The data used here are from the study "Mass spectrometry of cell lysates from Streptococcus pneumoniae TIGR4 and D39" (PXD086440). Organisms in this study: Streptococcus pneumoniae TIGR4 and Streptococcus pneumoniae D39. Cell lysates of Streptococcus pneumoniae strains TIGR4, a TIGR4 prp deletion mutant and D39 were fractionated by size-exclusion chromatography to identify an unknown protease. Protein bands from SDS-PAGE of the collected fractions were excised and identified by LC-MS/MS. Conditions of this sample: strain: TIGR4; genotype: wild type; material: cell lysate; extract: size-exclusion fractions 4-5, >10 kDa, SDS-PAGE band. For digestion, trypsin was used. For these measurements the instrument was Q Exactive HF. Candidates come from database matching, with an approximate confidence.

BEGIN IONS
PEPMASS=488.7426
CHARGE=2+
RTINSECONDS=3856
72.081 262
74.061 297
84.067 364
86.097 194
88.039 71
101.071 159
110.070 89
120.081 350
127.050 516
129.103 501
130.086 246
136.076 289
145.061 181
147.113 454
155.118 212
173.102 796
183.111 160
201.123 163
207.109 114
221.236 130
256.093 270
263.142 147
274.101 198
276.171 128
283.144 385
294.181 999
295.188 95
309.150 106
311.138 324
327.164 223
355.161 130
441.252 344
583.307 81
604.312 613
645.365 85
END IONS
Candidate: GDTVYFFK
Match confidence: 98%
Theoretical neutral mass: 975.4702 Da
Precursor error: +0.5 ppm
Share of listed intensity explained: 66%
Backbone bonds with an ion: 5 of 7
Source protein: Cell shape-determining protein (SPD_1380, A0A0H2ZR55)
Position in protein: 483-490
Taxon: Streptococcus pneumoniae
Neutral mass: 975.471 Da
Annotation: 147.113 is y1; 294.181 is y2; 441.252 is y3; 604.312 is y4; 274.101 is b3; 129.103 is y1-H2O; 130.086 is y1-NH3; 276.171 is y2-H2O; 256.093 is b3-H2O; 355.161 is b4-H2O; 145.061 is a2; 183.111 is TV-H2O internal; 201.123 is TV internal; 283.144 is YF-CO internal; 311.138 is YF internal; 72.081 is imm. V; 74.061 is imm. T; 88.039 is imm. D; 120.081 is imm. F; 136.076 is imm. Y